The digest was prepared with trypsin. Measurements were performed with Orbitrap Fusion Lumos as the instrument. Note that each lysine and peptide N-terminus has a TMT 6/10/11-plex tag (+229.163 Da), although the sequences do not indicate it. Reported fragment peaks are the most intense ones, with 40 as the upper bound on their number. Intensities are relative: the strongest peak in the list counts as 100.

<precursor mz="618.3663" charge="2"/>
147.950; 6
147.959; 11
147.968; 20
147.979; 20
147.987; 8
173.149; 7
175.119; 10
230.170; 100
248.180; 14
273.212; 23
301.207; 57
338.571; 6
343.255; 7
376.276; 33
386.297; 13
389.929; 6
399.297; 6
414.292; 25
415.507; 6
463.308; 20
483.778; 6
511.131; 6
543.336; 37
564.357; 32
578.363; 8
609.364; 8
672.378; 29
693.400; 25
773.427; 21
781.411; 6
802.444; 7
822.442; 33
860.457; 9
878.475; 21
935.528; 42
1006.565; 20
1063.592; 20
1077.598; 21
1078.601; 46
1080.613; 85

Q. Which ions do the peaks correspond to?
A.
ion	m/z
y1 +K	376.276
y2 +S	463.308
y3 +T	564.357
y4 +E	693.400
y5 +E	822.442
y6 +L	935.528
b1 +A	301.207
b2 +L	414.292
b3 +E	543.336
b4 +E	672.378
b5 +T	773.427
b6 +S	860.457
a1	273.212
a2	386.297
parent-H2O²⁺	609.364
whole tag	230.170

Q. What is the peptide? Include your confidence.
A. ALEETSK, 99%

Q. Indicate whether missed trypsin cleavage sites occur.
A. No missed sites.

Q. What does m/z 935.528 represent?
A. m/z 935.528 is y6: the last 6 residues (LEETSK), charge 1+.